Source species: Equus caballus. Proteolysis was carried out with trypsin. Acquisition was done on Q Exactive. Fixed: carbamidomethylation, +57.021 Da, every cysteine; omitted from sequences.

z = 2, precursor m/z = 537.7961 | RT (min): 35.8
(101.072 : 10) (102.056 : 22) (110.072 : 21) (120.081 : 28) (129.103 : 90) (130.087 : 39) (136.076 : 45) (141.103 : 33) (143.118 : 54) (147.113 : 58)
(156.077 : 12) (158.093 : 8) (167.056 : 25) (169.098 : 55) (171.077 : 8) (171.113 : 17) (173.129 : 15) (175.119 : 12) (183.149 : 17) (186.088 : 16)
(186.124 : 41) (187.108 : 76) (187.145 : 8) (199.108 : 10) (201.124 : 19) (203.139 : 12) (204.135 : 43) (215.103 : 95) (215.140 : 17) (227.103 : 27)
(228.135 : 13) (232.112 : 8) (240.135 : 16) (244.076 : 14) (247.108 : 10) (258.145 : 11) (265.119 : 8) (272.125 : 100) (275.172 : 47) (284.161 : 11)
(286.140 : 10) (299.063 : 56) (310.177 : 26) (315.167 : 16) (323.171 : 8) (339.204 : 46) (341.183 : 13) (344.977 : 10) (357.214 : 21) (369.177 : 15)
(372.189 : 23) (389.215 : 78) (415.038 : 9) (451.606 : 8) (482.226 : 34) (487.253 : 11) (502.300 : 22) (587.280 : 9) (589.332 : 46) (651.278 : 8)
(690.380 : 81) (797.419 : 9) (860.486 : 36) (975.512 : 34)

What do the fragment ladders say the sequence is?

The precursor, m/z 537.7961 with charge state 2+, has neutral mass 1073.578 Da.

y-ion series, C-terminus onward, starting at 19.018 (water plus a proton):
y1 147.113: +128.095 = K
y2 204.135: +57.022 = G
y3 275.172: +71.037 = A
y4 389.215: +114.043 = N
y5 502.300: +113.085 = L/I
y6 589.332: +87.032 = S
y7 690.380: +101.048 = T
y9 860.486: +170.106 = a gap that may be A + V, or G + L/I (this step gives no order)
y10 975.512: +115.026 = D
Gap from the last y ion to MH+: 99.07 = V

Here is the b series, read from the N-terminus and starting from a proton (1.007):
b2 215.103: +214.096 = a gap that may be D + V (this step gives no order)
b3 272.125: +57.022 = G

Joining the ladders at b 272.125 and y 690.380: 113.09 = L/I

The peptide VDGLTSINAGK is the match, with a theoretical mass of 1073.572 Da. These steps cannot tell L from I.

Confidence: 0.99
Fragment assignments: 147.113 [y1], 204.135 [y2], 275.172 [y3], 389.215 [y4], 502.300 [y5], 589.332 [y6], 690.380 [y7], 860.486 [y9], 975.512 [y10], 215.103 [b2], 272.125 [b3], 129.103 [y1-H2O], 130.087 [y1-NH3], 186.124 [y2-H2O], 258.145 [y3-NH3], 372.189 [y4-NH3], 187.108 [a2], 143.118 [GL-CO internal], 158.093 [NA-CO internal], 171.113 [GL internal], 173.129 [SI-CO internal], 186.088 [NA internal], 187.145 [LT-CO internal], 201.124 [SI internal], 215.140 [LT internal], 228.135 [IN internal], 286.140 [DGL internal], 315.167 [SIN internal]